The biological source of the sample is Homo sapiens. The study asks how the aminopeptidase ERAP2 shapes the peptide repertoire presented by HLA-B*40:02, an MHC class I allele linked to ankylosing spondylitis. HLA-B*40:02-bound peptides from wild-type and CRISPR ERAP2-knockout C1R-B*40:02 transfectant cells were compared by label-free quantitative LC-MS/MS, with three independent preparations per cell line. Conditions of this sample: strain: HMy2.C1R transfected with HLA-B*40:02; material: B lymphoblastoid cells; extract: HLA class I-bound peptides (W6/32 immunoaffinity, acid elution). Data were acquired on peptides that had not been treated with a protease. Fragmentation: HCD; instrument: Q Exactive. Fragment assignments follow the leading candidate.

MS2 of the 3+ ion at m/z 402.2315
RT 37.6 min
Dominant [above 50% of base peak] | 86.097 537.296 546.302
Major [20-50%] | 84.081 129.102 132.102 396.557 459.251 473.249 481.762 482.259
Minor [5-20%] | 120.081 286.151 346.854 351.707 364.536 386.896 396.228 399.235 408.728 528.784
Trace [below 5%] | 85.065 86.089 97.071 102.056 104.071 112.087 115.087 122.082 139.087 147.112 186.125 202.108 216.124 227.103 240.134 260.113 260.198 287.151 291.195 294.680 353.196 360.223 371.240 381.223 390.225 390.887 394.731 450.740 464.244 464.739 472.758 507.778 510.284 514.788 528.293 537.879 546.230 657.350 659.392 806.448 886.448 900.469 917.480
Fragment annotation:
* 132.102 = y1+
* 260.198 = y2+
* 806.448 = y6+
* 286.151 = b2+
* 399.235 = b3+
* 546.302 = b4+
* 351.707 = b5++
* 408.728 = b6++
* 473.249 = b7++
* 537.296 = b8++
* 381.223 = b3-H2O+
* 528.293 = b4-H2O+
* 464.244 = b7-H2O++
* 464.739 = b7-NH3++
* 528.784 = b8-NH3++
* 371.240 = a3+
* 396.228 = precursor-H2O+++
* 396.557 = precursor-NH3+++
* 84.081 = immonium K-NH3
* 86.097 = immonium L/I
* 102.056 = immonium E
* 112.087 = immonium R-NH3
* 120.081 = immonium F
Interpretation: REIFRNEKL, probability 0.99
Mods: none; Chemical formula: C53H89N17O15; Theoretical neutral mass: 1203.6724 Da; Precursor error: +0.2 ppm; Intensity explained: 68%; Bonds covered: 7 of 8; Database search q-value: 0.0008; Source protein: DNA-directed RNA polymerases I and III subunit RPAC1 (POLR1C, O15160); Species: Homo sapiens; Precursor neutral mass: 1203.673 Da